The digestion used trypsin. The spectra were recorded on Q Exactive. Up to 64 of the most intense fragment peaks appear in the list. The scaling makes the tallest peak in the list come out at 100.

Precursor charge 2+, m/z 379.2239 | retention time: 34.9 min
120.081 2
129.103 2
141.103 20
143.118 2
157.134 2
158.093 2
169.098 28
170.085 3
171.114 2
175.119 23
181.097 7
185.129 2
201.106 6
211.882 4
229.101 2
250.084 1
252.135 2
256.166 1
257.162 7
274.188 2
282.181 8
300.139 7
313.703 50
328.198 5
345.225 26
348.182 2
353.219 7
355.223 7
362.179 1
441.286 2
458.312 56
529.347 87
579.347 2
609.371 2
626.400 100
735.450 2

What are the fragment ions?
141.103 int. PA-CO, 143.118 int. AV-CO, 157.134 int. AI-CO, 158.093 y1-NH3, 169.098 int. PA, 171.114 int. AV, 175.119 y1, 185.129 int. AI, 201.106 a2, 229.101 b2, 256.166 int. AIA, 257.162 y2-NH3, 274.188 y2, 282.181 int. PAI, 300.139 b3, 313.703 y6²⁺, 328.198 y3-NH3, 345.225 y3, 353.219 int. PAIA, 441.286 y4-NH3, 458.312 y4, 529.347 y5, 609.371 y6-NH3, 626.400 y6

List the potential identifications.
MPAIAVR 0.99

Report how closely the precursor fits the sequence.
The theoretical value, m/z 379.2231, yields a relative error of +2.1 ppm.